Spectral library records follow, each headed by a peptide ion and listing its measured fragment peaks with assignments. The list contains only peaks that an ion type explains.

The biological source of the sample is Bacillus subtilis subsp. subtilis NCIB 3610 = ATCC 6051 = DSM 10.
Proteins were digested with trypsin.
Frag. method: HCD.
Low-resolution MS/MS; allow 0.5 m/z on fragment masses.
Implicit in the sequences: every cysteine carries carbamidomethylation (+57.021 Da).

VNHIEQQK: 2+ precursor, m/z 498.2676
-----
peak_mz 257.06 h 18 label y2-H2O
peak_mz 334.15 h 13 label b3-NH3
peak_mz 351.12 h 35 label b3
peak_mz 391.85 h 100 label y6++
peak_mz 403.16 h 10 label y3
peak_mz 448.87 h 57 label y7++
peak_mz 464.19 h 17 label b4
peak_mz 532.15 h 28 label y4
peak_mz 645.28 h 45 label y5
peak_mz 646.23 h 17 label y5 isotope
peak_mz 721.20 h 9 label b6
peak_mz 782.30 h 24 label y6
peak_mz 783.32 h 14 label y6 isotope
-----
Estimated confidence: high, 99%